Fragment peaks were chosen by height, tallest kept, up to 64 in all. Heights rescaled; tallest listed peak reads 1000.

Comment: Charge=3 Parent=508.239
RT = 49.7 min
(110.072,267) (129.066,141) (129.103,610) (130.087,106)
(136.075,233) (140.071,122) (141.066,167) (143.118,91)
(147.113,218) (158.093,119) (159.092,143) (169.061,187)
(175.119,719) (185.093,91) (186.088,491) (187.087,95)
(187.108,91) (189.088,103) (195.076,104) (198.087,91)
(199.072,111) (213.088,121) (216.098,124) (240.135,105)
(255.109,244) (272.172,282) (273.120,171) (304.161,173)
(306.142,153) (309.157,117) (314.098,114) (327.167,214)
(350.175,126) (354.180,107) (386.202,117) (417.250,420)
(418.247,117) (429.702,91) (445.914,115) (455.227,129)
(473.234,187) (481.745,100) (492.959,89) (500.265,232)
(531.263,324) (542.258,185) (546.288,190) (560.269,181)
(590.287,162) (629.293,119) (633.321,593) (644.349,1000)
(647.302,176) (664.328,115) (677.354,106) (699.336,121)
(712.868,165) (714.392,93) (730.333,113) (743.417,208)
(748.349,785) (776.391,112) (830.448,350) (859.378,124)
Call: KADASSSQDSELER - 99%
Mods: none | Monoisotopic mass: 1521.6907 Da | Matched intensity: 34% | Backbone bonds with an ion: 10 of 13 | Species: Mus musculus | Measured neutral mass: 1521.695 Da | Order not fixed by the main ion series: K1-A4
Fragment matches: 158.09 y1-NH3, 175.12 y1, 185.09 b4-NH3^2, 304.16 y2, 386.20 b4, 417.25 y3, 429.70 y7-H2O^2, 455.23 b5-H2O, 473.23 b5, 542.26 b6-H2O, 546.29 y4, 560.27 b6, 629.29 b7-H2O, 633.32 y5, 647.30 b7, 730.33 y6-H2O, 748.35 y6, 859.38 y7-NH3

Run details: Sample organism: Mus musculus. The peptides come from proteins digested with trypsin. Instrument = Q Exactive Plus; fragmentation = HCD.